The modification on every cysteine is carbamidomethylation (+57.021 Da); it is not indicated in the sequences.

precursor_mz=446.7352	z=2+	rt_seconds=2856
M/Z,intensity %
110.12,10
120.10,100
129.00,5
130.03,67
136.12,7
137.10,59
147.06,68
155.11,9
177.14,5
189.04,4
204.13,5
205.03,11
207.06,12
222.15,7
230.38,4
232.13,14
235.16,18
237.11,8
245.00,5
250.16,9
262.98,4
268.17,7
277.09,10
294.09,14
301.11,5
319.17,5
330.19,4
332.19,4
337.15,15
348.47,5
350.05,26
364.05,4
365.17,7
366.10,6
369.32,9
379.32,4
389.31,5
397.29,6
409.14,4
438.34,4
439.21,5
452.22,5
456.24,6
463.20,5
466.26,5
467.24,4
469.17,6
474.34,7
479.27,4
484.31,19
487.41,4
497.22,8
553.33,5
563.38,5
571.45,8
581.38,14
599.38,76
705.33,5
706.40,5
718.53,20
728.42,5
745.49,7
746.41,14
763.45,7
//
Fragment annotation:
147.06 y1 +Q
294.09 y2 +F
409.14 y3 +D
250.16 b2 +K[Label:13C(6)15N(2)]L
337.15 b3 +S
484.31 b4 +F
599.38 b5 +D
746.41 b6 +F
130.03 y1-NH3
277.09 y2-NH3
232.13 b2-H2O
319.17 b3-H2O
466.26 b4-H2O
581.38 b5-H2O
728.42 b6-H2O
222.15 a2
456.24 a4
120.10 immonium F
Leading candidate: K[Label:13C(6)15N(2)]LSFDFQ
Match confidence: confident, 99%
PTMs: a heavy SILAC label on K1; Chemical formula: C36[13C]6H61N7[15N]2O12; Calculated mass: 891.4582 Da; Cleavages seen: 5 of 6; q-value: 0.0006; Protein: Tryptophan--tRNA ligase, cytoplasmic (WARS1, P23381); Residues: 465-471; Protein's organism: Homo sapiens; Measured neutral mass: 891.456 Da; Residues the ladder does not order: K1-L2

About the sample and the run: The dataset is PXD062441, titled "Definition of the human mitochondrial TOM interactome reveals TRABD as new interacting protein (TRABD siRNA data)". Source species: Homo sapiens. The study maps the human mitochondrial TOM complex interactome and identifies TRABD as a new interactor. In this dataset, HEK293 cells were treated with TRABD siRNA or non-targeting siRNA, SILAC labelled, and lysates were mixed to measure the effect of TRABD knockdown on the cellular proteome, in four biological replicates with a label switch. The protease used was trypsin. Fragment spectra were generated by HCD and measured on Orbitrap Ascend. Fragment tolerance: 0.5 m/z.